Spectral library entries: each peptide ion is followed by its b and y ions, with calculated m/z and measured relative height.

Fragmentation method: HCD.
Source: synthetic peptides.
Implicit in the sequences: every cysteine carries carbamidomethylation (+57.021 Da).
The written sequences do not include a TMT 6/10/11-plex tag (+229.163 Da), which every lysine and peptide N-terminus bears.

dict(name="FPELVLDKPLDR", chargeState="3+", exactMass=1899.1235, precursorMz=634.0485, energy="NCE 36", peaks=[(175.119, 0.51, "y(1)+"), (290.146, 0.02, "y(2)+"), (377.239, 0.44, "b(1)+"), (429.274, 1.00, "y(5)++"), (474.291, 0.02, "b(2)+"), (486.787, 0.03, "y(6)++"), (500.283, 0.15, "y(4)+"), (543.329, 0.05, "y(7)++"), (592.864, 0.03, "y(8)++"), (603.334, 0.19, "b(3)+"), (649.406, 0.11, "y(9)++"), (700.931, 0.20, "b(8)++"), (713.927, 0.03, "y(10)++"), (716.418, 0.21, "b(4)+"), (762.453, 0.68, "y(11)++"), (806.000, 0.02, "b(10)++"), (815.486, 0.14, "b(5)+"), (857.541, 0.11, "y(5)+"), (863.513, 0.38, "b(11)++"), (928.570, 0.04, "b(6)+"), (972.568, 0.06, "y(6)+"), (1043.597, 0.34, "b(7)+"), (1085.652, 0.09, "y(7)+"), (1184.720, 0.04, "y(8)+"), (1297.804, 0.02, "y(9)+"), (1523.899, 0.02, "y(11)+")])

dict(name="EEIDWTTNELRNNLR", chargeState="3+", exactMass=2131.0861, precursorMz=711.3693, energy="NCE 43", peaks=[(175.119, 0.67, "y(1)+"), (288.203, 0.10, "y(2)+"), (336.699, 0.01, "y(5)++"), (359.213, 0.30, "b(1)+"), (393.241, 0.17, "y(6)++"), (402.246, 0.08, "y(3)+"), (457.762, 0.02, "y(7)++"), (488.255, 0.55, "b(2)+"), (514.783, 0.02, "y(8)++"), (516.289, 0.17, "y(4)+"), (565.307, 0.03, "y(9)++"), (601.339, 0.18, "b(3)+"), (615.831, 0.01, "y(10)++"), (708.871, 0.21, "y(11)++"), (716.366, 1.00, "b(4)+"), (766.384, 0.01, "y(12)++"), (822.926, 0.03, "y(13)++"), (887.448, 0.03, "y(14)++"), (902.446, 0.08, "b(5)+"), (979.495, 0.03, "b(14)++"), (1003.493, 0.02, "b(6)+"), (1028.560, 0.02, "y(8)+")])

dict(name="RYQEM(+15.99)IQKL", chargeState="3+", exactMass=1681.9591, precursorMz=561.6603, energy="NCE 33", peaks=[(132.102, 0.06, "y(1)+"), (193.639, 0.08, "b(1)++"), (275.171, 0.08, "b(2)++"), (309.213, 0.03, "y(3)++"), (339.200, 0.15, "b(3)++"), (365.755, 0.04, "y(4)++"), (386.271, 0.08, "b(1)+"), (403.722, 0.72, "b(4)++"), (477.239, 0.52, "b(5)++"), (489.360, 0.87, "y(2)+"), (533.781, 0.26, "b(6)++"), (549.335, 0.10, "b(2)+"), (597.811, 0.24, "b(7)++"), (617.418, 1.00, "y(3)+"), (677.393, 0.04, "b(3)+"), (730.502, 0.39, "y(4)+"), (806.436, 0.08, "b(4)+"), (877.538, 0.07, "y(5)+")])

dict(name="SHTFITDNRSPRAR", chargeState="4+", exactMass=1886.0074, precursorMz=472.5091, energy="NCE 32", peaks=[(175.119, 0.19, "y(1)+"), (227.634, 0.32, "b(2)++"), (246.156, 0.05, "y(2)+"), (278.158, 0.54, "b(3)++"), (286.167, 0.89, "y(7)+++"), (317.202, 0.11, "b(1)+"), (351.692, 0.38, "b(4)++"), (358.192, 0.05, "y(9)+++"), (395.886, 0.05, "y(10)+++"), (408.234, 0.11, "b(5)++"), (428.747, 1.00, "y(7)++"), (444.909, 0.22, "y(11)+++"), (454.261, 0.89, "b(2)+"), (478.592, 0.68, "y(12)+++"), (486.260, 0.11, "y(8)++"), (516.272, 0.30, "b(7)++"), (536.784, 0.70, "y(9)++"), (547.960, 0.08, "b(12)+++"), (555.309, 0.30, "b(3)+"), (571.639, 0.08, "b(13)+++"), (586.342, 0.05, "y(5)+"), (593.326, 0.78, "y(10)++"), (666.860, 0.46, "y(11)++"), (702.377, 0.16, "b(4)+"), (717.384, 0.16, "y(12)++"), (1031.536, 0.11, "b(7)+")])

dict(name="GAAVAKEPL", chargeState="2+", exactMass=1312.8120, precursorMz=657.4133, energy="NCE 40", peaks=[(229.155, 0.26, "y(2)+"), (287.192, 0.35, "b(1)+"), (358.229, 0.54, "b(2)+"), (429.266, 1.00, "b(3)+"), (478.818, 0.57, "b(6)++"), (528.334, 0.99, "b(4)+"), (543.340, 0.77, "b(7)++"), (591.866, 0.08, "b(8)++"), (599.371, 0.61, "b(5)+"), (715.455, 0.19, "y(4)+"), (786.492, 0.28, "y(5)+"), (885.561, 0.14, "y(6)+"), (956.598, 0.15, "y(7)+"), (1027.635, 0.09, "y(8)+")])

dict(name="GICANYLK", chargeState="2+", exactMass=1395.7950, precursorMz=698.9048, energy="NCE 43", peaks=[(287.192, 1.00, "b(1)+"), (376.276, 0.36, "y(1)+"), (400.276, 0.40, "b(2)+"), (489.360, 0.16, "y(2)+"), (560.306, 0.46, "b(3)+"), (631.344, 0.19, "b(4)+"), (652.423, 0.06, "y(3)+"), (745.386, 0.38, "b(5)+"), (766.466, 0.03, "y(4)+"), (837.503, 0.02, "y(5)+"), (908.450, 0.05, "b(6)+"), (997.534, 0.02, "y(6)+")])

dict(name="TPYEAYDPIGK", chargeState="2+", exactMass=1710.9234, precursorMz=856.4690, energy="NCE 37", peaks=[(331.218, 0.42, "b(1)+"), (376.276, 0.17, "y(1)+"), (433.297, 0.35, "y(2)+"), (546.381, 0.06, "y(3)+"), (591.334, 0.05, "b(3)+"), (643.434, 1.00, "y(4)+"), (720.377, 0.16, "b(4)+"), (758.461, 0.10, "y(5)+"), (791.414, 0.12, "b(5)+"), (921.524, 0.07, "y(6)+"), (954.477, 0.04, "b(6)+"), (992.561, 0.05, "y(7)+"), (1069.504, 0.22, "b(7)+"), (1121.604, 0.03, "y(8)+"), (1166.557, 0.01, "b(8)+"), (1381.720, 0.06, "y(10)+")])

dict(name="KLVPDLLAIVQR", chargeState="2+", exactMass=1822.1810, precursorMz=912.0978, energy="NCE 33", peaks=[(175.119, 0.39, "y(1)+"), (303.178, 0.07, "y(2)+"), (402.246, 0.08, "y(3)+"), (515.330, 0.07, "y(4)+"), (562.876, 0.14, "b(6)++"), (586.367, 0.05, "y(5)+"), (587.428, 0.53, "b(1)+"), (619.418, 0.32, "b(7)++"), (654.936, 0.92, "b(8)++"), (700.512, 0.41, "b(2)+"), (711.478, 0.41, "b(9)++"), (761.013, 0.18, "b(10)++"), (799.581, 0.72, "b(3)+"), (812.535, 1.00, "y(7)+"), (825.042, 0.13, "b(11)++"), (927.562, 0.03, "y(8)+"), (1011.660, 0.62, "b(5)+"), (1024.615, 0.64, "y(9)+"), (1123.683, 0.21, "y(10)+"), (1236.767, 0.33, "y(11)+"), (1308.865, 0.12, "b(8)+"), (1421.950, 0.09, "b(9)+"), (1521.018, 0.05, "b(10)+"), (1649.077, 0.08, "b(11)+")])

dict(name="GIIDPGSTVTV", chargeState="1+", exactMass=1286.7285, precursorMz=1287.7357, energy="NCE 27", peaks=[(400.276, 0.05, "b(2)+"), (513.360, 0.10, "b(3)+"), (628.387, 1.00, "b(4)+"), (660.356, 0.10, "y(7)+"), (725.440, 0.01, "b(5)+"), (775.383, 0.02, "y(8)+"), (782.461, 0.02, "b(6)+"), (869.493, 0.04, "b(7)+"), (970.541, 0.05, "b(8)+"), (1069.609, 0.11, "b(9)+"), (1170.657, 0.06, "b(10)+")])

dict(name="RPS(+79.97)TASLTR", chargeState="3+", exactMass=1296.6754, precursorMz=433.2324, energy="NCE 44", peaks=[(175.119, 1.00, "y(1)+"), (193.639, 0.27, "b(1)++"), (242.166, 0.26, "b(2)++"), (276.167, 0.29, "y(2)+"), (389.251, 0.27, "y(3)+"), (476.283, 0.64, "y(4)+"), (483.324, 0.05, "b(2)+"), (547.320, 0.45, "y(5)+"), (648.367, 0.11, "y(6)+")])